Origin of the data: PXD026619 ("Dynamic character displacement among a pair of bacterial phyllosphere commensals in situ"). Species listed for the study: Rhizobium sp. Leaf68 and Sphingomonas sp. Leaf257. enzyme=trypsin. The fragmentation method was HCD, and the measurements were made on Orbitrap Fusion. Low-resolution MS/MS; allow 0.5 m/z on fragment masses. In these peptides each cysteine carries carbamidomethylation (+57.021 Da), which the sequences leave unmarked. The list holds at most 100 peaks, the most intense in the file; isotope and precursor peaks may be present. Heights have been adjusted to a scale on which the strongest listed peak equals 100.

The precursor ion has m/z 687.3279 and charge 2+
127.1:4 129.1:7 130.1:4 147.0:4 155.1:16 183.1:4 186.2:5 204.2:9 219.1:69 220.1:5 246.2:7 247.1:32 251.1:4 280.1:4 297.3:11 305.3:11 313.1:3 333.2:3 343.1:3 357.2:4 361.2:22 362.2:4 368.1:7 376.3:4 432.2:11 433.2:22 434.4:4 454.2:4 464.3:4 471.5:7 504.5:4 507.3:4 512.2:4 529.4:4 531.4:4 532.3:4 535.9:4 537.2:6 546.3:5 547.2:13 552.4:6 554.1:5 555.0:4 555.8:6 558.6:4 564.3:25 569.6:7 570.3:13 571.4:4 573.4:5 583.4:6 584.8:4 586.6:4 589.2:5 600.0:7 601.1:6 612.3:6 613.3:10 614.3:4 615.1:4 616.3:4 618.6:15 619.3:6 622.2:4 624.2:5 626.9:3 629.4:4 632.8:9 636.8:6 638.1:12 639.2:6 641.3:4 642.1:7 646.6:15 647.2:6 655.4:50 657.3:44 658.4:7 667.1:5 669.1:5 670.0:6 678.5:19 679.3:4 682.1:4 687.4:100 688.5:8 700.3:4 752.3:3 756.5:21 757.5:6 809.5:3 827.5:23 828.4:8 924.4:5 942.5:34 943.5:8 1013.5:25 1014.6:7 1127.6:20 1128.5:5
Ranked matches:
- M[+15.9949]VNADAVSHGATGK (confidence 99%)
PTMs: oxidation on M1; Chemical formula: C55H92N18O21S; Precursor mass error: +0.5 ppm; Explained intensity: 49%; Backbone bonds with an ion: 12 of 13; Neutral mass: 1372.641 Da
Assignments:
| m/z | ion |
|---|---|
| 219.1 | a(2) |
| 657.3 | y(7) |
| 942.5 | y(10) |
| 247.1 | b(2) |
| 564.3 | y(12)(2+) |
| 1013.5 | y(11) |
| 827.5 | y(9) |
| 433.2 | y(5) |
| 361.2 | b(3) |
| 756.5 | y(8) |
| 1127.6 | y(12) |
| 678.5 | parent-H2O(2+) |
| 570.3 | y(6) |
| 547.2 | b(5) |
| 305.3 | y(3) |
| 432.2 | b(4) |
| 204.2 | y(2) |
| 828.4 | y(9) isotope |
| 943.5 | y(10) isotope |
| 1014.6 | y(11) isotope |
| 658.4 | y(7) isotope |
| 129.1 | y(1)-H2O |
| 757.5 | y(8) isotope |
| 1128.5 | y(12) isotope |
| 186.2 | y(2)-H2O |
| 147.0 | y(1) |
| 507.3 | y(11)(2+) |
| 700.3 | b(7)-NH3 |
| 571.4 | y(6) isotope |
| 376.3 | y(4) |
| 362.2 | b(3) isotope |
| 343.1 | b(3)-H2O |
| 809.5 | y(9)-H2O |
| 333.2 | a(3) |